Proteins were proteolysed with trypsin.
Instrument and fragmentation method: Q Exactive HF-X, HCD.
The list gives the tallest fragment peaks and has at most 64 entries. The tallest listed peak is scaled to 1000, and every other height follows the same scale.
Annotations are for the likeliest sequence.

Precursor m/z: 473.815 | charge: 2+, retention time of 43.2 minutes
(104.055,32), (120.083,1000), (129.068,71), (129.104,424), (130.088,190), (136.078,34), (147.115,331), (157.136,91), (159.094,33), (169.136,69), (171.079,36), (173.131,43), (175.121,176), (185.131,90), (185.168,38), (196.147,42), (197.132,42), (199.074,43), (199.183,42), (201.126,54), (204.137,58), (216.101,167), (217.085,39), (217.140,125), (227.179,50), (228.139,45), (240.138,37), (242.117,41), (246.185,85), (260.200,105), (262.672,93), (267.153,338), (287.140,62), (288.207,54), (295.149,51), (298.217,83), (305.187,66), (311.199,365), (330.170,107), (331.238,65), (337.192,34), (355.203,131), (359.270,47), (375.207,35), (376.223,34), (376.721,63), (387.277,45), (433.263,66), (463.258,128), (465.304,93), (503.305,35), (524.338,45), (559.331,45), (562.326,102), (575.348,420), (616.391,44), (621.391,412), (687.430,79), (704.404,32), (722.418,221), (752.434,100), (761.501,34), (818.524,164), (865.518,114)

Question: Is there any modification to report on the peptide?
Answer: None to report.

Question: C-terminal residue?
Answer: Lysine, written K.

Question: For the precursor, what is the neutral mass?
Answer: Result 945.615 Da; calc: (m/z − 1.00728) × 2.

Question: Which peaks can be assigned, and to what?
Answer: y1 +K at 147.115; y2 +L at 260.200; y3 +A at 331.238; y7 at 761.501; y8 +G at 818.524; b5 at 503.305; b6 +I at 616.391; b7 +A at 687.430; y1-H2O at 129.104; y1-NH3 at 130.088; precursor-NH3(2+) at 465.304; int(GGL) at 228.139; int(IAL) at 298.217; int(GGLF) at 375.207; immonium F at 120.083

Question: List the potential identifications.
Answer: KGGLFIALK
How sure: 0.99
Probably co-isolated: EKGIDISLVSATGK (3+), giving y2 at 204.137; y3 at 305.187; y4 at 376.223; y5 at 463.258; y6 at 562.326